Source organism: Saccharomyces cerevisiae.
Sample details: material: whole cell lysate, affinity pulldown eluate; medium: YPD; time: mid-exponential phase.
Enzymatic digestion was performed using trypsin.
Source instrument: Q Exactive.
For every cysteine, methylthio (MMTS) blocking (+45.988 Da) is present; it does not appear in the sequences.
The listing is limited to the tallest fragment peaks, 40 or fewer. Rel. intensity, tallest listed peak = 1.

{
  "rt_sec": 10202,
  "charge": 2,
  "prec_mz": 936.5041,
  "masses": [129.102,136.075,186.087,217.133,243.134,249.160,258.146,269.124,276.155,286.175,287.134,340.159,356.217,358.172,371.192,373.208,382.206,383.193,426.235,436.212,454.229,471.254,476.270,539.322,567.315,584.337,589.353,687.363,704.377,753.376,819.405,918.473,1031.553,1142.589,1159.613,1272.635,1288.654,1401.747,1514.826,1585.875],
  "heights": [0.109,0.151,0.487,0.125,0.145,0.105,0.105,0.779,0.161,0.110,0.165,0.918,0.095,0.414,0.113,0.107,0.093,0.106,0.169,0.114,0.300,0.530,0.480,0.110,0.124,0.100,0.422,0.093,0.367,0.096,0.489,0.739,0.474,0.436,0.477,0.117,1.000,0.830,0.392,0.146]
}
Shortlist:
1. NATALLEQIVDDLSIEK | high, 99%
Calculated monoisotopic mass: 1870.9888 Da; Precursor error: +2.6 ppm; Share of listed intensity explained: 89%; Backbone bonds with an ion: 13 of 16; Source protein: Nucleoporin NUP170 (NUP170, P38181); Residues: 1030-1046; Taxon: Saccharomyces cerevisiae; Order not fixed by the main ion series: N1-A2, S14-I15, E16-K17
Peaks accounted for: 129.102 (y_1-H2O); 186.087 (b_2); 243.134 (LE internal); 258.146 (y_2-H2O); 269.124 (b_3-H2O); 276.155 (y_2); 286.175 (TAL internal); 287.134 (b_3); 340.159 (b_4-H2O); 356.217 (LLE internal); 358.172 (b_4); 371.192 (LEQ internal); 454.229 (b_5-NH3); 471.254 (b_5); 476.270 (y_4); 567.315 (b_6-NH3); 584.337 (b_6); 589.353 (y_5); 704.377 (y_6); 819.405 (y_7); 918.473 (y_8); 1031.553 (y_9); 1142.589 (y_10-NH3); 1159.613 (y_10); 1288.654 (y_11); 1401.747 (y_12); 1514.826 (y_13); 1585.875 (y_14)